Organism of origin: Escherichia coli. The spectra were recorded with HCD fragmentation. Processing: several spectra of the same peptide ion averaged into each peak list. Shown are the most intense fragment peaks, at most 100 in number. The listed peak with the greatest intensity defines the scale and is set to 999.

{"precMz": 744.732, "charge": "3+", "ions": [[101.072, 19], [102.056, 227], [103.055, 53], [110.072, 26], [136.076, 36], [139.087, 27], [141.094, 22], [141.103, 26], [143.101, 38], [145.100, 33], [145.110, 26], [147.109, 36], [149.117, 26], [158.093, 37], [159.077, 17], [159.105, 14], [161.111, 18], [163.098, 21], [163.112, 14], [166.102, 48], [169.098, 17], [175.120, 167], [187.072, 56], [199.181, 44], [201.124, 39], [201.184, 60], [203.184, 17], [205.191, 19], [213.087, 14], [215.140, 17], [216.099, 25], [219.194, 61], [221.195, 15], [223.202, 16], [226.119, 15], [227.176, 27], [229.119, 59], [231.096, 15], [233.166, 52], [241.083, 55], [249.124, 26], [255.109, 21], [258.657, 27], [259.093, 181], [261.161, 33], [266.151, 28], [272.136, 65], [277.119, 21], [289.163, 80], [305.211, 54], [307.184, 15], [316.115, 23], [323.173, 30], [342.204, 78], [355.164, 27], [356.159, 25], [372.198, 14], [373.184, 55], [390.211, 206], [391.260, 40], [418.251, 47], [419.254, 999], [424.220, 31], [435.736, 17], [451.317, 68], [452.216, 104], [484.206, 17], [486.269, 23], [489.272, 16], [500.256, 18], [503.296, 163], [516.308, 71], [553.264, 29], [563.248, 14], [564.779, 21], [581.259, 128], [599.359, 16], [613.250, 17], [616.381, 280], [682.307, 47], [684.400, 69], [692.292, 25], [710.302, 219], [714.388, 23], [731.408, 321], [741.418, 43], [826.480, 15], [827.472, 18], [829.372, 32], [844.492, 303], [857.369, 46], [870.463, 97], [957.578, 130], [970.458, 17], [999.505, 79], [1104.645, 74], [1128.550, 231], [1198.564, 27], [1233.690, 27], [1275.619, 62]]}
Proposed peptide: (itraq8)-NPPAGEEEFLLDLLTNR
Est. probability: 0.99
Not ruled out: -
Chemical formula: C92[13C]7H158N25[15N]O32 | Monoisotopic mass: 2231.1741 Da | Bonds covered: 15 of 16 | From protein: Aconitate hydratase B (acnB, P36683)
Marked peaks:
- imm E, 102.056
- int PA-CO, 141.103
- y1-NH3, 158.093
- int GE-CO, 159.077
- int PA, 169.098
- y1, 175.120
- int GE, 187.072
- int LL-CO, 199.181
- int LD-CO, 201.124
- int LT, 215.140
- int TN, 216.099
- int PAG, 226.119
- int LL, 227.176
- int LD, 229.119
- int EE-CO, 231.096
- int FL-CO, 233.166
- int EE-H2O, 241.083
- int EF-CO, 249.124
- int EE, 259.093
- int FL, 261.161
- int PPA, 266.151
- y2-NH3, 272.136
- int EF, 277.119
- y2, 289.163
- tag ion, 305.211
- int GEE, 316.115
- int PPAG, 323.173
- int LLD, 342.204
- int PAGE, 355.164
- y3-H2O, 372.198
- y3-NH3, 373.184
- y3, 390.211
- a1, 391.260
- b1, 419.254
- int PPAGE, 452.216
- int PAGEE, 484.206
- y4-NH3, 486.269
- int FLLD, 489.272
- y4, 503.296
- b2, 516.308
- int PPAGEE, 581.259
- y5-NH3, 599.359
- int PAGEEE, 613.250
- y5, 616.381
- b4, 684.400
- y6, 731.408
- b5, 741.418
- y7-H2O, 826.480
- y7-NH3, 827.472
- y7, 844.492
- b6, 870.463
- y8, 957.578
- b7, 999.505
- y9, 1104.645
- b8, 1128.550
- y10, 1233.690
- b9, 1275.619